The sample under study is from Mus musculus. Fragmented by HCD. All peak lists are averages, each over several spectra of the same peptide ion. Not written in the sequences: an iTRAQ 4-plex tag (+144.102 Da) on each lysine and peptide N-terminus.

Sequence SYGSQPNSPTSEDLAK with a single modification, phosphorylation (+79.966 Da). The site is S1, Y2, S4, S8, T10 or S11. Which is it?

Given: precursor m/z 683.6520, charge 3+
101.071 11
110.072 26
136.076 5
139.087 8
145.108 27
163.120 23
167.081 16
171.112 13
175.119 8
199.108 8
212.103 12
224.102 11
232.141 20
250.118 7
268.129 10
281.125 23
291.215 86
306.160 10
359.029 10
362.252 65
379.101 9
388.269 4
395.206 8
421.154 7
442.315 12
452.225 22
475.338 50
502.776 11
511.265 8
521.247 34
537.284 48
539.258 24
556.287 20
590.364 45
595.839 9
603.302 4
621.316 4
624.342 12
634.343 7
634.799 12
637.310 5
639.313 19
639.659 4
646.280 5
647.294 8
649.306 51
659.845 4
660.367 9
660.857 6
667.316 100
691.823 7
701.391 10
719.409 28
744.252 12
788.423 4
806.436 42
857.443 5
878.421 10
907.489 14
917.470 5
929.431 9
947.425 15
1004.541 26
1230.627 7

The signal assigned to y8++ at 502.776, y7 at 907.489 and y8 at 1004.541 is compatible with S8 and not with T10. Agreement with y6 at 806.436, y7 at 907.489 and y8 at 1004.541 is found for S8 but not for S11. Localization to S8 is in line with b4 at 539.258, b5 at 667.316 and b7 at 878.421; localization to S4 is not. The modification is assigned to S8: SYGSQPNS(+79.97)PTSEDLAK.

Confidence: high
Marked peaks:
667.316  b5
291.215  y1
362.252  y2
649.306  b5-H2O
475.338  y3
537.284  y9-H3PO4++
590.364  y4
806.436  y6
521.247  b4-H2O
719.409  y5
145.108  tag ion
1004.541  y8
539.258  b4
452.225  b3
232.141  b1
639.313  a5
947.425  b8-H3PO4
907.489  y7
171.112  int(PT-CO)
212.103  int(PN)
502.776  y8++
101.071  Q immonium
701.391  y5-H2O
878.421  b7
379.101  int(PNS(+79.97))
395.206  b2
511.265  a4
199.108  int(PT)
691.823  y11++
136.076  Y immonium
788.423  y6-H2O